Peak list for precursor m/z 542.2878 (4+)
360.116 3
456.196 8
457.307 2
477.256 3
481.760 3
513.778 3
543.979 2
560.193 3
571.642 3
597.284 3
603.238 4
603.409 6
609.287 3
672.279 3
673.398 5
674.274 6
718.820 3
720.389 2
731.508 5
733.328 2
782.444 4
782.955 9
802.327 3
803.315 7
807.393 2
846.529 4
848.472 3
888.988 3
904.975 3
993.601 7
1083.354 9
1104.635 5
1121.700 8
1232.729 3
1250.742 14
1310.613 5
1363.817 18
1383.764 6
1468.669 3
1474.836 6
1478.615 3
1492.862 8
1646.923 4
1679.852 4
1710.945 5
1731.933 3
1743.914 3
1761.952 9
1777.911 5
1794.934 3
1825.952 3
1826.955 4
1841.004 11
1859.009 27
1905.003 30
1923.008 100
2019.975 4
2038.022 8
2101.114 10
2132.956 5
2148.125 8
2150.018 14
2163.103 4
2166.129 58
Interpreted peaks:
1923.008 y16+
2166.129 prec+
1905.003 y16-H2O+
1859.009 y16-CH4SO+
1363.817 y11+
1250.742 y10+
1761.952 y15-CH4SO+
1492.862 y12+
456.196 b4+
1121.700 y9+
803.315 b7+
993.601 y8+
674.274 b6+
603.409 y5+
1474.836 y12-H2O+
731.508 y6+
1710.945 y14+
673.398 y11-H2O++
603.238 b5+
1826.955 y15+ iso1
1646.923 y14-CH4SO+
782.444 y13++
846.529 y7+
1825.952 y15+
560.193 int PDM(+15.99)AE
1232.729 y10-H2O+
904.975 y15-NH3++
360.116 int PDM(+15.99)
457.307 int KSKL
Best hit: DKPDM(+15.99)AEIEKFDKSKLKK 0.99
Elemental formula: C95H160N24O31S | Error: -8.3 ppm | Intensity explained: 69% | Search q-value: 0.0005 | Protein match: Thymosin beta-4 (Tmsb4x, P62329) | Protein positions: 3-20 | Measured neutral mass: 2165.122 Da

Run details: Organism: Rattus norvegicus. Fast-scan cyclic voltammetry at carbon microelectrodes was used to co-detect dopamine and met-enkephalin release in rat striatal slices under electrical stimulation of varying parameters. Peptides released from slices were captured on C18 microbeads and analysed by mass spectrometry to validate the enkephalin signals. Sample details: material: striatal slice releasate; extract: C18 microbead capture. The peptides went into the measurement without being digested by a protease. Acquisition was done on timsTOF Pro 2.